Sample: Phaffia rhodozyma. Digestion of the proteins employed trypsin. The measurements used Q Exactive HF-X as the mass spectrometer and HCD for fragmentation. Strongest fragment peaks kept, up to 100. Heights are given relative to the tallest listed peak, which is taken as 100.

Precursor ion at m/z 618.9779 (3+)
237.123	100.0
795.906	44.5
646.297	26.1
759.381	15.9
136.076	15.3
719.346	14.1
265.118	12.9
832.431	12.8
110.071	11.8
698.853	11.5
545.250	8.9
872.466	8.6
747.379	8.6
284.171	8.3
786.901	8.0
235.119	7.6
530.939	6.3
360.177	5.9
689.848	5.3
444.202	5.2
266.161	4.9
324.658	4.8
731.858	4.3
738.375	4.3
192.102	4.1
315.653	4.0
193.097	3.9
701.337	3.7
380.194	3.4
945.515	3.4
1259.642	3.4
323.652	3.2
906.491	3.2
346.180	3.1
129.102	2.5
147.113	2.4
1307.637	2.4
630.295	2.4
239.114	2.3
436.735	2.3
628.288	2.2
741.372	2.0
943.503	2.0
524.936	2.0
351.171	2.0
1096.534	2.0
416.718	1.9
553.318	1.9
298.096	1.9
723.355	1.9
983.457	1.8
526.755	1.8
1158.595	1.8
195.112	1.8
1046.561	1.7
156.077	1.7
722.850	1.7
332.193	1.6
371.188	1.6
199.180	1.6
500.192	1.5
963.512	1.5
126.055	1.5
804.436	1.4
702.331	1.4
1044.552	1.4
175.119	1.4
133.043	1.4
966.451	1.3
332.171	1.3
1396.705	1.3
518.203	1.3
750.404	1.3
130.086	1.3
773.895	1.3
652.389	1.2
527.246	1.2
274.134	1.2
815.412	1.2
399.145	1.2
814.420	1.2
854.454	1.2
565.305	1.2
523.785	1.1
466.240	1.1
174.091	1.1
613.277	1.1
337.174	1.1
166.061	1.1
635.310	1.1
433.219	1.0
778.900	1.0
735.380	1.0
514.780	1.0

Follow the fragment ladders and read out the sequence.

The precursor has m/z 618.9779 and charge 3+, which gives a neutral mass of 1853.912 Da.

Here is the y series, read from the C-terminus and starting from water plus a proton (19.018):
y1 147.113: +128.095 = K
y2 284.171: +137.058 = H
y3 444.202: +160.031 = C(+57.02)
y4 545.250: +101.048 = T
y5 646.297: +101.047 = T
y6 759.381: +113.084 = L/I
y7 872.466: +113.085 = L/I
y8 943.503: +71.037 = A
y9 1044.552: +101.049 = T
y10 1158.595: +114.043 = N
y11 1259.642: +101.047 = T
y12 1396.705: +137.063 = H
Delta (MH+ - last y): 458.21 = residues not identified by this step

b ladder (N-terminus first), start = proton (1.007):
b2 265.118: +264.111 = a gap, perhaps T + Y
b ion 983.457: +718.339 = residues not identified by this step
b ion 1096.534: +113.077 = L/I

b 265.118 plus y 1396.705 differs from the neutral mass plus two protons by 194.10 = perhaps P + P

The steps fix [gap 264.111][gap 194.10]HTNTALLTTC[Carbamidomethyl]HK, where a mass stands for residues that they leave open. I and L are not distinguished.

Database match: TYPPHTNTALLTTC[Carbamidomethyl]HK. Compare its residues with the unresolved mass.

- TY: calculated 264.111, observed 264.111
- PP: calculated 194.106, observed 194.10
Total: 1853.909 Da calculated, 1853.912 Da from the precursor.

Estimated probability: 99%
Marked peaks:
ion	m/z
y1+	147.113
y2+	284.171
y3+	444.202
y4+	545.250
y5+	646.297
y5++	323.652
y6+	759.381
y6++	380.194
y7+	872.466
y7++	436.735
y8+	943.503
y9+	1044.552
y10+	1158.595
y11+	1259.642
y12+	1396.705
y12++	698.853
y13++	747.379
y14++	795.906
y14+++	530.939
b2+	265.118
b9+	983.457
b10+	1096.534
y1-H2O+	129.102
y1-NH3+	130.086
y2-H2O+	266.161
y5-H2O+	628.288
y6-H2O+	741.372
y6-H2O++	371.188
y7-H2O+	854.454
y12-H2O++	689.848
y13-H2O++	738.375
y14-H2O++	786.901
a2+	237.123
int PP	195.112
int PH	235.119
int HT	239.114
int C[Carbamidomethyl]H	298.096
int PPH	332.171
int TC[Carbamidomethyl]H	399.145
int PPHT	433.219
int TTC[Carbamidomethyl]H	500.192
H immonium	110.071
C(cam) immonium	133.043
Y immonium	136.076